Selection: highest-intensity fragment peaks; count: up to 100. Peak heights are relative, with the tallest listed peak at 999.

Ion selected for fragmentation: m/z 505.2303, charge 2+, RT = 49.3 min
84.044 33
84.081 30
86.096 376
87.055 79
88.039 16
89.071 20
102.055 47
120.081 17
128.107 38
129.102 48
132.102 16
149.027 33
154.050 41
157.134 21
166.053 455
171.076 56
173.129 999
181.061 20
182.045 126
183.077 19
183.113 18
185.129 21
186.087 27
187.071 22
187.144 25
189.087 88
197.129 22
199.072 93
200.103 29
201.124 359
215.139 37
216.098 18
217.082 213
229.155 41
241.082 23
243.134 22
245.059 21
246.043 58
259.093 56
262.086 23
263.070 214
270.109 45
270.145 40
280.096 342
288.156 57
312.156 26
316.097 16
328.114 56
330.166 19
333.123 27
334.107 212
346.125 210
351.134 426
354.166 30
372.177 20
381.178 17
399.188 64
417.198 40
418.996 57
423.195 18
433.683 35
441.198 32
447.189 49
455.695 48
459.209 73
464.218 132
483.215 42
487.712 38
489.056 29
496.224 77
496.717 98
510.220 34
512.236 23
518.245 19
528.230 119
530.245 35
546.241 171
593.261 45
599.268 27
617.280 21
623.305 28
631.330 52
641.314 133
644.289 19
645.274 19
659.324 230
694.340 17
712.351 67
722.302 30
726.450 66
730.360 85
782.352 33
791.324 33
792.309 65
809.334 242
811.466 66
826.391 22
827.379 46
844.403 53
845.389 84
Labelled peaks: y1 +M(ox) 166.05 | y2 +N 280.10 | y3 +A 351.13 | y4 +I 464.22 | y5 +E 593.26 | y6 +E 722.30 | y7 +S 809.33 | b2 +SL 201.12 | b3 +S 288.16 | b4 +E 417.20 | b5 +E 546.24 | b6 +I 659.32 | b7 +A 730.36 | b8 +N 844.40 | y2-CH4SO 216.10 | y2-H2O 262.09 | y2-NH3 263.07 | y3-H2O 333.12 | y3-NH3 334.11 | y4-NH3 447.19 | y7-H2O 791.32 | y7-NH3 792.31 | b2-H2O 183.11 | b3-H2O 270.15 | b4-H2O 399.19 | b5-H2O 528.23 | b6-H2O 641.31 | b7-H2O 712.35 | b8-H2O 826.39 | b8-NH3 827.38 | a2 173.13 | a5 518.25 | a6 631.33 | prec-H2O 2+ 496.22 | prec-NH3 2+ 496.72 | internal IA-CO 157.13 | internal IA 185.13 | internal AN 186.09 | internal SE-CO 189.09 | internal SE-H2O 199.07 | internal EI-CO 215.14 | internal SE 217.08 | internal EE-H2O 241.08 | internal EI 243.13 | internal EE 259.09 | internal LSE-H2O 312.16 | internal SEE-H2O 328.11 | internal LSE 330.17 | internal SEE 346.13 | internal EEI-H2O 354.17 | internal EEI 372.18 | internal LSEE 459.21 | immonium E-H2O 84.04 | immonium L/I 86.10 | immonium N 87.06 | immonium E 102.06
Candidate: SLSEEIANM(ox)
Probability correct: 99%
Modified residues: oxidation on M9
Chemical formula: C40H68N10O18S
Mass error: +2.6 ppm
Share of listed intensity explained: 81%
Cleavages seen: 7 of 8
Protein: Liprin-alpha-3 (PPFIA3, O75145)
Organism: Homo sapiens
Residues the ladder does not order: S1-L2

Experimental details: Taxon: Homo sapiens. No protease was used to prepare these peptides. Instrument = Orbitrap Fusion; fragmentation = HCD.